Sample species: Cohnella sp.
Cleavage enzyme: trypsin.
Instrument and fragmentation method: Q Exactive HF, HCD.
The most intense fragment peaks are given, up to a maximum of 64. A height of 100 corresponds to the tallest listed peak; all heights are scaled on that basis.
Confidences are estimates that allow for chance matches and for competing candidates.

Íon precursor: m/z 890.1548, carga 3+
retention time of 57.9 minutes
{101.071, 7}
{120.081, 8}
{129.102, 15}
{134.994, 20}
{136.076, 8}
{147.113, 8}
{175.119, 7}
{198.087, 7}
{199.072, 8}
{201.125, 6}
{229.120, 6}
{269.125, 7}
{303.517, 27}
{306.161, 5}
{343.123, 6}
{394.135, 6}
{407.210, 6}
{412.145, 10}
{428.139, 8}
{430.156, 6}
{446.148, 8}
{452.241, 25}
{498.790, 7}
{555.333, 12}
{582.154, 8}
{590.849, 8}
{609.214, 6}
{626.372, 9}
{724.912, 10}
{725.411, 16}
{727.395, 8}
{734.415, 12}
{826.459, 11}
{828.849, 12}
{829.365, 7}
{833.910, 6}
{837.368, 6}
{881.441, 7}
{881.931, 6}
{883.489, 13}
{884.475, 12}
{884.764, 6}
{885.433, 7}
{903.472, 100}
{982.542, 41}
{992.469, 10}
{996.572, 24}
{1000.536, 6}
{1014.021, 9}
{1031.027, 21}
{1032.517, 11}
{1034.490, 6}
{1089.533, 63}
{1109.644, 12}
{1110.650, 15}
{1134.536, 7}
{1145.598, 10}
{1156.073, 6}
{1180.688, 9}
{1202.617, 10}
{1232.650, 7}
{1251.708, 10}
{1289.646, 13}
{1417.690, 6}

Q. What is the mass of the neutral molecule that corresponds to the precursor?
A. Neutral mass: 2667.443 Da; formula: (m/z − 1.00728) × 3.

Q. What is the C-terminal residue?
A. That is arginine (R).

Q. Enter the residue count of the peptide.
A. Number of residues: 26.

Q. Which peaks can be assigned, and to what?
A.
y1: 175.119
y2: 306.161
y3: 407.210
y8: 903.472
y8++: 452.241
y9: 1032.517
y10: 1089.533
y11: 1202.617
y12: 1289.646
y13: 1417.690
b7: 727.395
b8: 826.459
b9: 883.489
b10: 996.572
b10++: 498.790
b11: 1109.644
b11++: 555.333
b12: 1180.688
b12++: 590.849
b13: 1251.708
b13++: 626.372
b15-H2O++: 724.912
b15-NH3++: 725.411
precursor-NH3+++: 884.475
internal SI: 201.125
internal VE: 229.120
imm Q: 101.071
b11 iso1: 1110.650

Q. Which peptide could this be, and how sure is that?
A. KVEIGEAVGIIAAQSIGEPGTQLTMR
Estimated confidence: 0.99

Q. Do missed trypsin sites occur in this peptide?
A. Missed sites: 1, after K1.

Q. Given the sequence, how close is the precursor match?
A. The calculated m/z equals 890.1495; accordingly, the error equals +6.0 ppm.